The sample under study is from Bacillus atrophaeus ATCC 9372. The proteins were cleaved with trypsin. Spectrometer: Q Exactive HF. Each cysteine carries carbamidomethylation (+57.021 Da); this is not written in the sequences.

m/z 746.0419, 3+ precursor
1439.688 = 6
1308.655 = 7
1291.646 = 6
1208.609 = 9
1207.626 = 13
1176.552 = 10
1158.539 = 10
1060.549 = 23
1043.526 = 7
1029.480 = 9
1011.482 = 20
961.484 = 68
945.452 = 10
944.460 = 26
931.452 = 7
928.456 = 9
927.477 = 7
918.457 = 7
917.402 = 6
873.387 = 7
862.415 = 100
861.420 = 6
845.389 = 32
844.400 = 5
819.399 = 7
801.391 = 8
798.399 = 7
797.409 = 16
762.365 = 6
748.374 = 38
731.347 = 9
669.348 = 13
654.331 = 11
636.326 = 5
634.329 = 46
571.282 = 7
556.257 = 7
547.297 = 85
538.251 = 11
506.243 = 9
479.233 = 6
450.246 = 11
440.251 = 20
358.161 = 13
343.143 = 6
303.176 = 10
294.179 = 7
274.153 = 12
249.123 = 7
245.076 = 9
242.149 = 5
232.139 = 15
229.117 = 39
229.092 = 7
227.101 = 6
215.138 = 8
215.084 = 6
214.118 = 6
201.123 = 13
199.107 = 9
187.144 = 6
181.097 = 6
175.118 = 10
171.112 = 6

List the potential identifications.
IDEPTLQMTFVVNNSPFAGR (99%)

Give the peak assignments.
m/z 171.11: PT-CO internal
m/z 175.12: y1
m/z 181.10: PT-H2O internal
m/z 187.14: TL-CO internal
m/z 199.11: PT internal
m/z 201.12: a2
m/z 214.12: VN internal
m/z 215.14: TL internal
m/z 227.10: EP internal
m/z 229.09: NN internal
m/z 229.12: b2
m/z 232.14: y2
m/z 242.15: LQ internal
m/z 245.08: DE internal
m/z 249.12: TF internal
m/z 274.15: y5^2+
m/z 303.18: y3
m/z 358.16: b3
m/z 440.25: PTLQ internal
m/z 450.25: y4
m/z 479.23: MTFV internal
m/z 538.25: b5-H2O
m/z 547.30: y5
m/z 556.26: b5
m/z 634.33: y6
m/z 669.35: b6
m/z 731.35: y7-NH3
m/z 748.37: y7
m/z 797.41: b7
m/z 844.40: y8-H2O
m/z 845.39: y8-NH3
m/z 862.42: y8
m/z 928.46: b8
m/z 931.45: y17-NH3^2+
m/z 944.46: y9-NH3
m/z 961.48: y9
m/z 1011.48: b9-H2O
m/z 1029.48: b9
m/z 1043.53: y10-NH3
m/z 1060.55: y10
m/z 1158.54: b10-H2O
m/z 1176.55: b10
m/z 1207.63: y11
m/z 1291.65: y12-NH3
m/z 1308.66: y12
m/z 1439.69: y13

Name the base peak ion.
The peak at m/z 862.415 is assigned to y8, which represents the last 8 residues (NNSPFAGR), charge 1+.

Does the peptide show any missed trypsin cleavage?
None.

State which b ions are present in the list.
b2, b3, b5, b6, b7, b8, b9 and b10.

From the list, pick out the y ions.
y1, y2, y3, y4, y5, y6, y7, y8, y9, y10, y11, y12 and y13.